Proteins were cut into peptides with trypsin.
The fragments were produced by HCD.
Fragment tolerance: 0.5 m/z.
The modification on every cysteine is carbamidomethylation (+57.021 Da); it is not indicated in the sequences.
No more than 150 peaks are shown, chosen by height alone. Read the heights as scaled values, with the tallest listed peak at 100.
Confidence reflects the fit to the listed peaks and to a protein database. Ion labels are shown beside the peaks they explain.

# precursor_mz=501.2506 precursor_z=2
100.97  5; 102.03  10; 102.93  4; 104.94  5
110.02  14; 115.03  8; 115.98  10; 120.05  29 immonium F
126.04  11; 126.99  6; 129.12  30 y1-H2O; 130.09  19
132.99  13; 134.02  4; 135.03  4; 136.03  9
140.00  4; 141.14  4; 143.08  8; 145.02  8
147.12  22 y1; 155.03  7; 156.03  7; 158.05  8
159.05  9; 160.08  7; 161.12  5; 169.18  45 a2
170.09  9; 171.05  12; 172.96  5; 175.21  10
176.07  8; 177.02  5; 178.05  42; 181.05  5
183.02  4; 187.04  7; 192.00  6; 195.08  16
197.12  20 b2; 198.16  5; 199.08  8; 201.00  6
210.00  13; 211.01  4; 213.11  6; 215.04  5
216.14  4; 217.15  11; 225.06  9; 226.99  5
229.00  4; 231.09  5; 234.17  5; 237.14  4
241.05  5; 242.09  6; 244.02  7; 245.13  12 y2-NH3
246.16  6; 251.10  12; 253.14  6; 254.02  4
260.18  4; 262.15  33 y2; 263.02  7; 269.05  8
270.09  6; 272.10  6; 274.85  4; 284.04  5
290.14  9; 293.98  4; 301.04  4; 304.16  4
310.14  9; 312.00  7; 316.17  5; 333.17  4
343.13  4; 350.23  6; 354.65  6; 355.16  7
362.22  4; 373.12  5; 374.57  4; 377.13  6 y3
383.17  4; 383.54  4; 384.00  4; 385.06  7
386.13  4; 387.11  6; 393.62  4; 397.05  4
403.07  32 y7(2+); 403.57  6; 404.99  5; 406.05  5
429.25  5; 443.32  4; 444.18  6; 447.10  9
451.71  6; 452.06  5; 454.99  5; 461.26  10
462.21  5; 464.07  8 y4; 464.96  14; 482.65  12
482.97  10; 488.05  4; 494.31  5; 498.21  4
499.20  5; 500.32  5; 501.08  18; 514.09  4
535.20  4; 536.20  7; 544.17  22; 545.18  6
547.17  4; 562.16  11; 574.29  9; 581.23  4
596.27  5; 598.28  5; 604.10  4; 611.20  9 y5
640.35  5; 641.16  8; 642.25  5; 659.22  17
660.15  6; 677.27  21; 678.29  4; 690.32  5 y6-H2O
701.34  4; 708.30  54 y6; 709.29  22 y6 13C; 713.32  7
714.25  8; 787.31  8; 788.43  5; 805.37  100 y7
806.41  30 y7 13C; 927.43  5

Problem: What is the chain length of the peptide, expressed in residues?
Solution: It has 9 residues.

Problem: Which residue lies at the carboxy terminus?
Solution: Lysine [K].

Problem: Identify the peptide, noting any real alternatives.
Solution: VPPPFSDDK
Reliability: secure, 99%

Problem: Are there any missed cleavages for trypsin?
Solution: It has none.